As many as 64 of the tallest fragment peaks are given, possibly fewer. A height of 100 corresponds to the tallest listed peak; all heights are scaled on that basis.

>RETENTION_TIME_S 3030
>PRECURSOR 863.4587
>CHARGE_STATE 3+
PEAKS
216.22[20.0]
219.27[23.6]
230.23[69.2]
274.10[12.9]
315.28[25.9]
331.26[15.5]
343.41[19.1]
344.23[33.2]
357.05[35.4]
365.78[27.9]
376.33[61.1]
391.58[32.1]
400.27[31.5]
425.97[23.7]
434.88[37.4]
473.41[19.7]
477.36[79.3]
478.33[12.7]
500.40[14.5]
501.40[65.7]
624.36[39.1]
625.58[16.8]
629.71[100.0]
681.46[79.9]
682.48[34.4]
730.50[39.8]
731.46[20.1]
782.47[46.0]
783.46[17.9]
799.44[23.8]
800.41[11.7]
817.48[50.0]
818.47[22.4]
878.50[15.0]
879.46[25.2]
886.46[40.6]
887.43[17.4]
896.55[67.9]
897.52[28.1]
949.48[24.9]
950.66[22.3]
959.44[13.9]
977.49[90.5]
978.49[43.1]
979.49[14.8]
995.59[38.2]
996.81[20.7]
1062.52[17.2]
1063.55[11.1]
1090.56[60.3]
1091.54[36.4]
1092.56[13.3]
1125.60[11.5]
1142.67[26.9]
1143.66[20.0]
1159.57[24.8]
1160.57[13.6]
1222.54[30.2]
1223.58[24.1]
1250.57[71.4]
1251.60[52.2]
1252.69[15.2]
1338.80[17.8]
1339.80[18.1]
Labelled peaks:
- b7, 977.49
- y4, 681.46
- y2, 477.36
- b9, 1250.57
- y6, 896.55
- b3, 501.40
- y1, 376.33
- b8, 1090.56
- b9 isotope, 1251.60
- b6, 817.48
- y5, 782.47
- b7 isotope, 978.49
- y13²⁺, 886.46
- b5, 730.50
- y3, 624.36
- y7, 995.59
- b8 isotope, 1091.54
- y4 isotope, 682.48
- y6 isotope, 897.52
- b5²⁺, 365.78
- y8, 1142.67
- b4²⁺, 315.28
- y6-NH3, 879.46
- a7, 949.48
- b6-H2O, 799.44
- b6 isotope, 818.47
- b5 isotope, 731.46
- y8 isotope, 1143.66
- a3, 473.41
- y10 isotope, 1339.80
- y5 isotope, 783.46
- y10, 1338.80
- b1, 331.26
- y6-H2O, 878.50
- b7-H2O, 959.44
- y2 isotope, 478.33
- y8-NH3, 1125.60
Candidates:
  [TMT6plex]-TGIQTSC[Carbamidomethyl]LC[Carbamidomethyl]PVFVNTGFTK[TMT6plex] (99%)
Elemental formula: C109[13C]8H188N26[15N]2O33S2 | Matched intensity: 66% | Residues whose order the peaks leave open: G2-I3, P10-V11

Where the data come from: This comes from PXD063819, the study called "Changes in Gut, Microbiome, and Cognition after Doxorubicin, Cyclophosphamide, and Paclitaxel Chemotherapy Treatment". The sample comes from Mus musculus. Protein digestion was performed with trypsin. Recorded on Orbitrap Eclipse. Fragment m/z values are accurate only to about 0.5.